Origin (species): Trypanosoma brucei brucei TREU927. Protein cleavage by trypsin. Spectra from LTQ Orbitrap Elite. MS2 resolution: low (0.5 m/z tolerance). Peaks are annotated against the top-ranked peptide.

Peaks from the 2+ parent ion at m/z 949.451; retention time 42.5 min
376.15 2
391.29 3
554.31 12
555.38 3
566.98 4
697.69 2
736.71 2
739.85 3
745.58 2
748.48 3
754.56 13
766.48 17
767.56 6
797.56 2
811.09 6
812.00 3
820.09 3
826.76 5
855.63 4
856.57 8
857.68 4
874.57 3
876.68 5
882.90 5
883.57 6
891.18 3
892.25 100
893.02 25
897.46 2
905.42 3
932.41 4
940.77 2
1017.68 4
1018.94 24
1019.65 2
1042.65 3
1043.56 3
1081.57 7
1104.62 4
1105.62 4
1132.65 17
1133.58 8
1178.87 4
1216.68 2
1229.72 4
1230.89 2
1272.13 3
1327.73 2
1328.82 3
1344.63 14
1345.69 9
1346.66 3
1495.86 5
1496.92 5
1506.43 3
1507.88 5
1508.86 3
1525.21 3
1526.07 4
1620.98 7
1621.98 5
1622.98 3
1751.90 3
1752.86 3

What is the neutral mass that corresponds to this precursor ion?
1896.887 Da = 2 × (m/z − 1.00728).

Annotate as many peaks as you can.
391.29: y3 +IMK; 554.31: y4 +Y; 766.48: y6 +PD; 1178.87: y10; 1495.86: y13 +PGY; 826.76: y14++ +R; 892.25: y15++ +M; 905.42: b8; 1019.65: b9 +N; 1132.65: b10 +L; 1229.72: b11 +P; 1344.63: b12 +D; 1507.88: b13 +Y; 754.56: b13++; 1620.98: b14 +I; 1751.90: b15 +M; 1327.73: b12-NH3; 555.38: y4 M+1; 767.56: y6 M+1; 1133.58: b10 M+1; 1230.89: b11 M+1; 1345.69: b12 M+1; 1496.92: y13 M+1; 1508.86: b13 M+1; 1621.98: b14 M+1; 1752.86: b15 M+1

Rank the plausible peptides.
DMRPGYGQNLPDYIMK (prob. 0.99)

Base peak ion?
m/z 892.25 is y15++: the last 15 residues (MRPGYGQNLPDYIMK), charge 2+.